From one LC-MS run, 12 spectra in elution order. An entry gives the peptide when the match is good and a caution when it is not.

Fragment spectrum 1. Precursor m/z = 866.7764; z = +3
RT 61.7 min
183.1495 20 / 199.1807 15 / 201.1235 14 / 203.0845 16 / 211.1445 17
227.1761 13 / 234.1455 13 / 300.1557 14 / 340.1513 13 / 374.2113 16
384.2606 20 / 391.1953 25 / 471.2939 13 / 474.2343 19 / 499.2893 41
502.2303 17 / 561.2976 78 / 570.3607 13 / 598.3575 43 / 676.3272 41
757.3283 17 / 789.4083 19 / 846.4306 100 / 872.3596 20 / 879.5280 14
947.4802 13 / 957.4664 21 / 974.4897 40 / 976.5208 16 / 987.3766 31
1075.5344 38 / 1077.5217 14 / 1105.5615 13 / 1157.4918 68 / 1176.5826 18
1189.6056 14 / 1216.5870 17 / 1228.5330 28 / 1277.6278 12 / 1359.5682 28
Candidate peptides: unknown

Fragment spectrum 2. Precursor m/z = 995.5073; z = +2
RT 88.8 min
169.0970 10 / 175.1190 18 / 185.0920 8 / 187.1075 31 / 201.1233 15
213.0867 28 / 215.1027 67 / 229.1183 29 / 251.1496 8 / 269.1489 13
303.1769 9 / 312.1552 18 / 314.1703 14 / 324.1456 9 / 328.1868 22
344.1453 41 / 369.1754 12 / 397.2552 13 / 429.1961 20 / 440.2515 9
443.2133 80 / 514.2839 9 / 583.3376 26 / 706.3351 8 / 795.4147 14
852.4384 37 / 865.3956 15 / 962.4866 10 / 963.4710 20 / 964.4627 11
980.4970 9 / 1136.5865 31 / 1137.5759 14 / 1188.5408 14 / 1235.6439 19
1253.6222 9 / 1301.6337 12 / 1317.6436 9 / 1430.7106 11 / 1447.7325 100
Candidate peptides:
* LEGELEELKAQMASAGQGK picked at isotope +1, 45%
* something else, 55%
Ion assignments: 187.1075 y2-NH3; 429.1961 b4; 1301.6337 y13-NH3; 1430.7106 y14-NH3; 1447.7325 y14

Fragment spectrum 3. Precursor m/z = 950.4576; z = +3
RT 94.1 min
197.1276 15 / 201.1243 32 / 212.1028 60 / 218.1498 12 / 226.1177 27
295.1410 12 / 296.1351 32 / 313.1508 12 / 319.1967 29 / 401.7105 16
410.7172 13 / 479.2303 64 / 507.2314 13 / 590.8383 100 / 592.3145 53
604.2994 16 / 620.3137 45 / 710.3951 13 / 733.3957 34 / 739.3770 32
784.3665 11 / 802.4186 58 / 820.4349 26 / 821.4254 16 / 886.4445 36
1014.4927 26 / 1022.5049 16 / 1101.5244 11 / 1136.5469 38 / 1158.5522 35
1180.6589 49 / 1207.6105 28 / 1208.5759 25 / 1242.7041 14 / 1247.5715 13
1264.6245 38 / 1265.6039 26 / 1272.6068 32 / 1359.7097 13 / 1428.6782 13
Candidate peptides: not identified

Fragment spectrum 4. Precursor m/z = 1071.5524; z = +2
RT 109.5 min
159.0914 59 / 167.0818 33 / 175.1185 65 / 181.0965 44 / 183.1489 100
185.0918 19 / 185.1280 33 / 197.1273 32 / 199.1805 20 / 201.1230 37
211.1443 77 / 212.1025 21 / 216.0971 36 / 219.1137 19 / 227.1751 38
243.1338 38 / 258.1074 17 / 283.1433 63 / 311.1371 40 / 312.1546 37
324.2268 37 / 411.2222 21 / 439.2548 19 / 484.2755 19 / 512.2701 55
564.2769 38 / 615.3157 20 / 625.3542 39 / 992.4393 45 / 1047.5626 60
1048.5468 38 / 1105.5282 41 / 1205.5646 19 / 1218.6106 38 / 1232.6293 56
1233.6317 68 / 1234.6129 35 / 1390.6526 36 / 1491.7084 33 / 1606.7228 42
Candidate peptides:
* LVPLLDTGDIIID(-18.01)GGNSEYR, 20%
* LVPLLDTGDIIIDGGNSE(-18.01)YR, 10%
* LVPLLDTGDIIIDGGNS(-18.01)EYR, 10%
* something else, 60%
Ion assignments (top candidate): 175.1185 y1; 992.4393 y9; 1105.5282 y10; 1218.6106 y11; 1390.6526 y13; 1491.7084 y14; 1606.7228 y15

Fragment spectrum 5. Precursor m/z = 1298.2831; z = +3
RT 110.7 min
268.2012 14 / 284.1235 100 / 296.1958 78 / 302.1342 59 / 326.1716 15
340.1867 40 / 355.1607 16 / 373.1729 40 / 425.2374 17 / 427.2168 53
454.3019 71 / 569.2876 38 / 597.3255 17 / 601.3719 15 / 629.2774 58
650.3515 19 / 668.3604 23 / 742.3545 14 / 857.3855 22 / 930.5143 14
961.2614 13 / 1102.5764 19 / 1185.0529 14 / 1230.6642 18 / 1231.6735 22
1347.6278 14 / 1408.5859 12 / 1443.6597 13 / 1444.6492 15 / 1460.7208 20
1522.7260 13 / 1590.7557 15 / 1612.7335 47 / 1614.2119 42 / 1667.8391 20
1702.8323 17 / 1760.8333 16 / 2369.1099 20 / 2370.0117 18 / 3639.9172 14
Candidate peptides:
* ETAAPVVPELSSDIDSSNFDDIEDDKGDVETFPIPK picked at isotope +1, 80%
* ETAAPVVPELSSDIDSSN(+0.98)FDDIEDDKGDVETFPIPK, 5%
Ion assignments (top candidate): 284.1235 b3-H2O; 296.1958 int. PVV; 302.1342 b3; 326.1716 int. VPE; 340.1867 int. PEL; 355.1607 b4-H2O; 373.1729 b4; 425.2374 int. VVPE; 427.2168 int. PELS; 454.3019 y4; 569.2876 b6; 601.3719 y5; 629.2774 int. PELSSD; 650.3515 b7-H2O; 668.3604 b7; 930.5143 y8; 1102.5764 y10; 1230.6642 y11; 1231.6735 y11 13C; 1460.7208 y13; 1612.7335 y29²⁺; 1702.8323 y15

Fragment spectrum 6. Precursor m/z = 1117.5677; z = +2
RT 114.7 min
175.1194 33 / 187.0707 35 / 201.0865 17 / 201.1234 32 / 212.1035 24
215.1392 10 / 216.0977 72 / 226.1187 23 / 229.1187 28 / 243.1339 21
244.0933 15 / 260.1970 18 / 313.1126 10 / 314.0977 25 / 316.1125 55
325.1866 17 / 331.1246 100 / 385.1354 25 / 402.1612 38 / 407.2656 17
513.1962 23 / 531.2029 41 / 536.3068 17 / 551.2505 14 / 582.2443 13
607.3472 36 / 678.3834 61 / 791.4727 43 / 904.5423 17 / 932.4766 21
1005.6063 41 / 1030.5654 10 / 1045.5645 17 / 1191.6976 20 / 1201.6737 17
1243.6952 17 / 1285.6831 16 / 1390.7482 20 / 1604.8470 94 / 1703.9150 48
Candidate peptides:
* SQDAEVGD(-18.01)GTTSVTLLAAEFLK, 45%
* SQDAEVGDGTT(-18.01)SVTLLAAEFLK, 20%
* SQDAEVGDGT(-18.01)TSVTLLAAEFLK, 20%
* something else, 15%
Ion assignments (top candidate): 187.0707 int. DA; 201.0865 int. AE; 201.1234 int. VT; 215.1392 int. TL; 216.0977 b2; 229.1187 int. EV; 244.0933 int. QD; 260.1970 y2; 313.1126 b3-H2O; 314.0977 b3-NH3; 316.1125 int. DAE; 331.1246 b3; 385.1354 b4-NH3; 402.1612 b4; 407.2656 y3; 513.1962 b5-H2O; 531.2029 b5; 536.3068 y4; 607.3472 y5; 678.3834 y6; 791.4727 y7; 904.5423 y8; 1005.6063 y9; 1191.6976 y11; 1604.8470 y16; 1703.9150 y17

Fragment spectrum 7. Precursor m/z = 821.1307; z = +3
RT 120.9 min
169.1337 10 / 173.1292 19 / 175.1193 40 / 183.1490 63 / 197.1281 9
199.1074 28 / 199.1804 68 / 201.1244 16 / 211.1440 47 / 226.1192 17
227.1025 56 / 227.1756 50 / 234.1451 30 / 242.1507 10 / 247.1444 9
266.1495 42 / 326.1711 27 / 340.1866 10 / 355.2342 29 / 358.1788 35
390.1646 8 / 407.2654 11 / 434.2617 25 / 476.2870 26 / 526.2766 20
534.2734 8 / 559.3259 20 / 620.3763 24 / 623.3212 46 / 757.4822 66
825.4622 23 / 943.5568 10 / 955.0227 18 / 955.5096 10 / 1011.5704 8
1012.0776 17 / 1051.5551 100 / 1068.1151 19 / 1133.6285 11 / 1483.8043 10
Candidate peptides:
* LLQPPAPIM(+15.99)PLDTNWPLLTVSK picked at isotope +1, 90%
Backbone bonds with an ion: 8 of 21
Ion assignments: 199.1804 a2; 227.1756 b2; 234.1451 y2; 266.1495 int. PPA; 326.1711 int. PLD; 355.2342 b3; 358.1788 int. PIM(+15.99); 434.2617 y4; 476.2870 int. PPAPI; 620.3763 b6; 623.3212 int. PPAPIM(+15.99); 757.4822 y7; 943.5568 y8; 1483.8043 y13

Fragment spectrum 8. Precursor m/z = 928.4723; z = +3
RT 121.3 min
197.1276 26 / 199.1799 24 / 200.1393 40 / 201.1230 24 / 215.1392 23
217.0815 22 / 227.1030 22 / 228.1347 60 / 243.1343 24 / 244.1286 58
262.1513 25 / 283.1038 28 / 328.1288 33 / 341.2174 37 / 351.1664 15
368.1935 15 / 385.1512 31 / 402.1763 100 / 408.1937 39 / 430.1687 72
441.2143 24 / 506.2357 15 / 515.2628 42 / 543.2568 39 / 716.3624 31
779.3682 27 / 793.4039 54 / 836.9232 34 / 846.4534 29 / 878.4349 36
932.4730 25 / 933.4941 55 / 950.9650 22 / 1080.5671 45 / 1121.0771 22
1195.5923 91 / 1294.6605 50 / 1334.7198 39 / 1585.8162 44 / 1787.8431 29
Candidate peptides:
* D(-18.01)GAGFLINLIDSPGHVDFSSEVTAALR, 85%
* something else, 15%
Backbone bonds with an ion: 13 of 26
Ion assignments: 200.1393 int. IN-CO; 201.1230 int. VT; 217.0815 int. SE; 228.1347 int. IN; 244.1286 int. TAA; 283.1038 b4; 341.2174 int. LIN; 402.1763 a5; 430.1687 b5; 506.2357 int. PGHVD; 515.2628 a6; 543.2568 b6; 716.3624 y13²⁺; 793.4039 y15²⁺; 836.9232 y16²⁺; 846.4534 y8; 933.4941 y9; 950.9650 y18²⁺; 1080.5671 y10; 1121.0771 y21²⁺; 1195.5923 y11; 1294.6605 y12; 1585.8162 y15; 1787.8431 y17

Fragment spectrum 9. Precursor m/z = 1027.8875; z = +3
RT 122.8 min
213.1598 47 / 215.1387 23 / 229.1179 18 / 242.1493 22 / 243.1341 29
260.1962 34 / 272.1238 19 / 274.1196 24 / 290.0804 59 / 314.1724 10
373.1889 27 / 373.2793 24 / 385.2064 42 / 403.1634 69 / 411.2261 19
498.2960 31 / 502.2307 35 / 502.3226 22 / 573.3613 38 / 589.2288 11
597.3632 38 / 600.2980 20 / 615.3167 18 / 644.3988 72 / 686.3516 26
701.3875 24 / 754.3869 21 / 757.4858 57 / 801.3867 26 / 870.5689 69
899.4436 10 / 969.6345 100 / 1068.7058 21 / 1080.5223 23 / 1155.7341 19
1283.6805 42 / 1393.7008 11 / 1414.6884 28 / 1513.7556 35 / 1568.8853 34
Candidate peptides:
* VLC(+57.02)ELADLQDKEVGD(-18.01)GTTSVVIIAAELLK, 45%
* VLC(+57.02)ELADLQDKEVGDGT(-18.01)TSVVIIAAELLK, 20%
* VLC(+57.02)ELADLQDKEVGDGTT(-18.01)SVVIIAAELLK, 20%
* something else, 15%
Ion assignments (top candidate): 213.1598 b2; 215.1387 int. EL-CO; 229.1179 int. DL; 242.1493 int. LQ; 243.1341 int. EL; 260.1962 y2; 272.1238 int. AAE; 274.1196 int. LC(+57.02); 290.0804 int. C(+57.02)E; 314.1724 int. ELA; 373.1889 b3; 373.2793 y3; 385.2064 int. IAAE; 403.1634 int. LC(+57.02)E; 502.2307 b4; 502.3226 y4; 573.3613 y5; 615.3167 b5; 644.3988 y6; 686.3516 b6; 757.4858 y7; 801.3867 b7; 870.5689 y8; 969.6345 y9; 1068.7058 y10; 1155.7341 y11; 1414.6884 b12; 1513.7556 b13; 1568.8853 y16

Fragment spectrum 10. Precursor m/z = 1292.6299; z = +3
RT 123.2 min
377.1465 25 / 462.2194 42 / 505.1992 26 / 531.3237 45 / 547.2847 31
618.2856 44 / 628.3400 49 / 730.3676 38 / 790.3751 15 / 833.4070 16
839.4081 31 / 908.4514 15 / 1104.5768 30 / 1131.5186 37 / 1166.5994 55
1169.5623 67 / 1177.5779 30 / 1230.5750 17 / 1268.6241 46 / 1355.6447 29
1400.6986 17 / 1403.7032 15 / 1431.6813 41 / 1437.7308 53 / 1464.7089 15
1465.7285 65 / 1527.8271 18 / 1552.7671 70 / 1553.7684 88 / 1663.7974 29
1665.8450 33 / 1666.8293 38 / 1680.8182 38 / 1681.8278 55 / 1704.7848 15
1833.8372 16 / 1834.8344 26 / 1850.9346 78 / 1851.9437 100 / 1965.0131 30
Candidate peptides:
* VIQQESYTYKDPITEFVEC(+57.02)LYVNFDFDGAQKK picked at isotope +1, 90%
Backbone bonds with an ion: 9 of 31
Ion assignments: 377.1465 int. NFD; 531.3237 y5; 628.3400 y6-H2O; 908.4514 y8; 1169.5623 y10; 1268.6241 y11; 1355.6447 b11; 1431.6813 y12; 1666.8293 b14; 1704.7848 y14; 1833.8372 y15; 1834.8344 y15 13C

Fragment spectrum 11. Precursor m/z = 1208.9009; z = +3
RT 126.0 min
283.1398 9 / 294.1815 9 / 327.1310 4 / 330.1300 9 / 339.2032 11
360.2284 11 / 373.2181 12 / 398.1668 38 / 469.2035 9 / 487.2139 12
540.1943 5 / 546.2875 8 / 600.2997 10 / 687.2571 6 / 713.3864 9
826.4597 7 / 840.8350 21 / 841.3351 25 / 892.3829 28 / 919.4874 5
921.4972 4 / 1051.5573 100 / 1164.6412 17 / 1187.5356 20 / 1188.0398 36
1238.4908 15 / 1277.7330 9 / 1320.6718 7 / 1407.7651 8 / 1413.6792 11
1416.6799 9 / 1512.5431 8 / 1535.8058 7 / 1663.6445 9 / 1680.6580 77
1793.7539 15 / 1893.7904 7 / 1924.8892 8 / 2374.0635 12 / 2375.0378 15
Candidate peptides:
* EAEAPAGGDPAGLLPPEWEEDEERMSFLFSAFK picked at isotope +2, 60%
* something else, 40%
Ion assignments: 294.1815 y2; 330.1300 b3; 1187.5356 y19²⁺; 1188.0398 y19²⁺ 13C; 2374.0635 y19

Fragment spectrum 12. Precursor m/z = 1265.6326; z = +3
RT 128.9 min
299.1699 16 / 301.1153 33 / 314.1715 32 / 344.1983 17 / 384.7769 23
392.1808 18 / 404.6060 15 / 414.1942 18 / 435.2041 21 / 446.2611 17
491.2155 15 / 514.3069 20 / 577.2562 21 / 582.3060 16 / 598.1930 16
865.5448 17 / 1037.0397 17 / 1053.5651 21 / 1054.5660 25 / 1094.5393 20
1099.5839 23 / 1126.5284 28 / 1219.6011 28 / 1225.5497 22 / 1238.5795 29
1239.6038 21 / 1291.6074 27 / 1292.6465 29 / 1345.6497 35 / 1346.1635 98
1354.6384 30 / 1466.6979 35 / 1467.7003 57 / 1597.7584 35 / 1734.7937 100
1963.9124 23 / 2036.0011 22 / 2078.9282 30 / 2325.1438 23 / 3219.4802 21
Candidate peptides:
* YIDQGIAELVPGVLFVDEVHMLDIEC(+57.02)FTYLHR picked at isotope +3, 60%
* something else, 40%
Ion assignments: 299.1699 int. QGI; 392.1808 b3; 414.1942 int. IDQG; 577.2562 b5; 1238.5795 y9; 1345.6497 y22²⁺; 1466.6979 y11; 1467.7003 y11 13C; 1734.7937 y13

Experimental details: The sample comes from Homo sapiens. The sample: strain: UM-UC-3; material: cultured cells; genotype: empty vector control; health: urothelial carcinoma; medium: DMEM GlutaMAX with 10% fetal calf serum. Enzyme: trypsin. Which instrument and fragmentation? Q Exactive and HCD.